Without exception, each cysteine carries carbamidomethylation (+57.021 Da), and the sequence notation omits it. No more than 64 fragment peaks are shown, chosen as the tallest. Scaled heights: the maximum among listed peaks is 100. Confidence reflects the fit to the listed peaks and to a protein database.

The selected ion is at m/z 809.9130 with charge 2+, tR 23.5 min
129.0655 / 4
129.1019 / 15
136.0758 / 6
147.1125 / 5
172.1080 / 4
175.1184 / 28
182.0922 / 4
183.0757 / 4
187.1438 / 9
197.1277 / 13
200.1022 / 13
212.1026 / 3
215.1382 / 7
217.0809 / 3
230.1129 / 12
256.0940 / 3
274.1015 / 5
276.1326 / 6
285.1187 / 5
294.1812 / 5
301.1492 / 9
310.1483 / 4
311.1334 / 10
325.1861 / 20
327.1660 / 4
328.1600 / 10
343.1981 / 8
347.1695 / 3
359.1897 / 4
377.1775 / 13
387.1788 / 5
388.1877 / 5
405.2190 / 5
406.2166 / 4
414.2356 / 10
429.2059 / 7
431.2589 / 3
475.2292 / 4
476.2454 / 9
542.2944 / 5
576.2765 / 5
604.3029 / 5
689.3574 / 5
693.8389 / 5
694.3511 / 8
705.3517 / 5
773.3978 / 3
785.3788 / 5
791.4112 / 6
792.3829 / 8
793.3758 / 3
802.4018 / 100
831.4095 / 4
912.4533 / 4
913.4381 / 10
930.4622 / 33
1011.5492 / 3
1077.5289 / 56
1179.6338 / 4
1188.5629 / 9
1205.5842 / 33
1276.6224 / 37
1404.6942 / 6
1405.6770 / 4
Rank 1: ITQAQFQPTQVSDR (0.99)
PTMs: none | Mass error: +0.2 ppm | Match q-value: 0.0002
Interpreted peaks:
129.0655 / 4 = unknown
129.1019 / 15 = unknown
136.0758 / 6 = unknown
147.1125 / 5 = unknown
172.1080 / 4 = internal QA-CO
175.1184 / 28 = y1
182.0922 / 4 = unknown
183.0757 / 4 = unknown
187.1438 / 9 = a2
197.1277 / 13 = b2-H2O
200.1022 / 13 = internal QA
212.1026 / 3 = internal TQ-H2O
215.1382 / 7 = b2
217.0809 / 3 = unknown
230.1129 / 12 = internal TQ
256.0940 / 3 = unknown
274.1015 / 5 = unknown
276.1326 / 6 = internal QF
285.1187 / 5 = unknown
294.1812 / 5 = unknown
301.1492 / 9 = internal TQA
310.1483 / 4 = unknown
311.1334 / 10 = unknown
325.1861 / 20 = b3-H2O
327.1660 / 4 = internal QPT
328.1600 / 10 = internal QAQ
343.1981 / 8 = b3
347.1695 / 3 = internal AQF
359.1897 / 4 = unknown
377.1775 / 13 = y3
387.1788 / 5 = unknown
388.1877 / 5 = unknown
405.2190 / 5 = unknown
406.2166 / 4 = unknown
414.2356 / 10 = b4
429.2059 / 7 = internal TQAQ
431.2589 / 3 = unknown
475.2292 / 4 = internal QAQF
476.2454 / 9 = y4
542.2944 / 5 = b5
576.2765 / 5 = unknown
604.3029 / 5 = y5
689.3574 / 5 = b6
693.8389 / 5 = y12-H2O++
694.3511 / 8 = unknown
705.3517 / 5 = y6
773.3978 / 3 = unknown
785.3788 / 5 = y7-NH3
791.4112 / 6 = unknown
792.3829 / 8 = unknown
793.3758 / 3 = unknown
802.4018 / 100 = y7
831.4095 / 4 = unknown
912.4533 / 4 = y8-H2O
913.4381 / 10 = y8-NH3
930.4622 / 33 = y8
1011.5492 / 3 = unknown
1077.5289 / 56 = y9
1179.6338 / 4 = unknown
1188.5629 / 9 = y10-NH3
1205.5842 / 33 = y10
1276.6224 / 37 = y11
1404.6942 / 6 = y12
1405.6770 / 4 = unknown

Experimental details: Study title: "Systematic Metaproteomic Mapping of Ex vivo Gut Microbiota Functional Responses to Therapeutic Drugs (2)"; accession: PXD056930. Conditions of this sample: organism: human gut metagenome; material: feces (ex vivo cultured gut microbiota). Proteins were proteolysed with trypsin. MS2 spectra: HCD, acquired on Orbitrap Exploris 480.